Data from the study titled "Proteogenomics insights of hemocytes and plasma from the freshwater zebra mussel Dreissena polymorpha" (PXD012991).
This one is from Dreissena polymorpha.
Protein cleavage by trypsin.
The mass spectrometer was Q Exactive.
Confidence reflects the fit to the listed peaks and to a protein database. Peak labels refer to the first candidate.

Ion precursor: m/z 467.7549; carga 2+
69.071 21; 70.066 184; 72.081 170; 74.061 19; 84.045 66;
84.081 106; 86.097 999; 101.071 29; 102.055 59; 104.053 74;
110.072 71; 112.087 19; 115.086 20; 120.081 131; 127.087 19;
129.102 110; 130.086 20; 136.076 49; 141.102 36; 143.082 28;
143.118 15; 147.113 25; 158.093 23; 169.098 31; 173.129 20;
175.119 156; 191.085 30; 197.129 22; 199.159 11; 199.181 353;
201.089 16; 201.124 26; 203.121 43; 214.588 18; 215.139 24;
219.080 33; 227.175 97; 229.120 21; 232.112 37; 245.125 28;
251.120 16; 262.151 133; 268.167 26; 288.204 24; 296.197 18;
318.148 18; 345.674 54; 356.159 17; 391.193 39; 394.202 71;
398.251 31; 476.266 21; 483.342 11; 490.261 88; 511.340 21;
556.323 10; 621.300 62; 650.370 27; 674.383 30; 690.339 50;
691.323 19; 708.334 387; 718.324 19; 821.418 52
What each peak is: y1 at 175.119; y2 at 262.151; y3 at 391.193; y4 at 490.261; y5 at 621.300; y6 at 708.334; y7 at 821.418; b2 at 227.175; y1-NH3 at 158.093; y2-NH3 at 245.125; b3-H2O at 296.197; a2 at 199.181; int(LS-CO) at 173.129; int(SM-CO) at 191.085; int(LS) at 201.124; int(SM) at 219.080; int(VE) at 229.120; int(SMV) at 318.148; imm. V at 72.081; imm. E-H2O at 84.045; imm. L/I at 86.097; imm. E at 102.055; imm. M at 104.053; imm. R-NH3 at 112.087
Interpretation: LLSMVESR (prob. 99%)
Modified residues: none
Precursor mass error: -0.1 ppm
Explained intensity: 66%
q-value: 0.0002
Organism: Dreissena polymorpha
Order taken from the database: none